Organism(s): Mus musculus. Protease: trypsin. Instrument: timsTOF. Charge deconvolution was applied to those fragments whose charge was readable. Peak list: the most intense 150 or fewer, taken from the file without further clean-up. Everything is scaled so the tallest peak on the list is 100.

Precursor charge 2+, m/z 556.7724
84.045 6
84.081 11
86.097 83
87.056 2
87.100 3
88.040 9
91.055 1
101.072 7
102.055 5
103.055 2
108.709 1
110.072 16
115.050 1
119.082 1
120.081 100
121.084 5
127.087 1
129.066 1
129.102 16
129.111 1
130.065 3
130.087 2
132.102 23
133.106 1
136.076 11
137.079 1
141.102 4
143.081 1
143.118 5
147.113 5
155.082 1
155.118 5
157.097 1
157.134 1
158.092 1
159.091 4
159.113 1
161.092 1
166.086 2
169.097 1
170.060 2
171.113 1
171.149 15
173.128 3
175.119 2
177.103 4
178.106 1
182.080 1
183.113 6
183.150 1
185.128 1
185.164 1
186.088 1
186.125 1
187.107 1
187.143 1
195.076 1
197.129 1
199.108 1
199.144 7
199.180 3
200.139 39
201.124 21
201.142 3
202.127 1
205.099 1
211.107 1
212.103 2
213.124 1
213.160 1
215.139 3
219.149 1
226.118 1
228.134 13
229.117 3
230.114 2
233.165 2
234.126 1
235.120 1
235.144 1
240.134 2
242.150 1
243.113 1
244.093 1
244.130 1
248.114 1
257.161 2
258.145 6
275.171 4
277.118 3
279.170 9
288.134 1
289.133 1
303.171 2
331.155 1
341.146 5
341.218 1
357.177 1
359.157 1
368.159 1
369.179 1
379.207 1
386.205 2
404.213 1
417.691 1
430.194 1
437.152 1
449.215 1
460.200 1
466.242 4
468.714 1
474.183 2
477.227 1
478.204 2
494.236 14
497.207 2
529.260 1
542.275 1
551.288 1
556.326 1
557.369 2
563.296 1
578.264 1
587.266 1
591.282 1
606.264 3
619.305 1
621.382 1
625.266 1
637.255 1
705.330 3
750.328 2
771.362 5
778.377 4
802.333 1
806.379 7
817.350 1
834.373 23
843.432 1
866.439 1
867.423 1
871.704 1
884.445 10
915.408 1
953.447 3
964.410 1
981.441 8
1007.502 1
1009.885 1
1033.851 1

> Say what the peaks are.
y1 +I (132.10) | y2 +F (279.17) | y5 +PNE (619.31) | b2 +DL (229.12) | b3 +Q (357.18) | b4 +H (494.24) | b5 +P (591.28) | b6 +N (705.33) | b7 +E (834.37) | b7++ (417.69) | b8 +F (981.44) | b2-H2O (211.11) | b7-NH3 (817.35) | b8-NH3 (964.41) | a1 (88.04) | a2 (201.12) | a4 (466.24) | a5 (563.30) | a7 (806.38) | a8 (953.45) | int(PN) (212.10) | int(HP) (235.12) | int(LQ) (242.15) | int(NE) (244.09) | int(EF) (277.12) | int(PNE) (341.15) | int(LQH) (379.21) | int(HPNE) (478.20) | immonium E-H2O (84.05) | immonium L/I (86.10) | immonium N (87.06) | immonium Q (101.07) | immonium E (102.06) | immonium H (110.07) | immonium F (120.08) | immonium L/I 13C (87.10) | immonium F 13C (121.08) | y1 13C (133.11) | a2 13C (202.13)

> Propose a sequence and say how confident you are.
DLQHPNEFI
Match probability: 98%

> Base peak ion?
Peak m/z 120.081 -> immonium F: the immonium ion of phenylalanine.